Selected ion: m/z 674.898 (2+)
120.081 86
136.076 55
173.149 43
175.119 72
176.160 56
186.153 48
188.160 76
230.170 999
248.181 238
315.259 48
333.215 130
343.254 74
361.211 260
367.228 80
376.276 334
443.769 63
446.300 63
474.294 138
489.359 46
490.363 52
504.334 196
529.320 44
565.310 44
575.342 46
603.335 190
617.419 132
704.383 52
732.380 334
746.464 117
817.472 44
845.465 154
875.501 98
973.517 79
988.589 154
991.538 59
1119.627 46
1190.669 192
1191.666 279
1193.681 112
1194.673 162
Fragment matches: intact tag 230.17, b4 732.38, y1 376.28, b1 361.21, y2 504.33, b3 603.34, y6 988.59, b5 845.47, b2 474.29, y3 617.42, a1 333.22, y4 746.46, y5 875.50, b6 973.52, a2 446.30, a4 704.38, a3 575.34, a5 817.47
Top hit: (+229.16)-MLEEIQK(+229.16)
Confidence: likely, 75%
Close rivals: (+229.16)-MIEELQK(+229.16) - long shot, 25%

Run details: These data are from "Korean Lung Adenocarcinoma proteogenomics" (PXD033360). Sample: Homo sapiens. Sample details: material: lung tissue; clinical group: never-smoker lung adenocarcinoma without EGFR or ALK alteration; extract: tryptic peptides, high-pH reversed-phase fraction, global proteome; fraction: 19. enzyme=trypsin. Instrument: Q Exactive; fragmentation: HCD.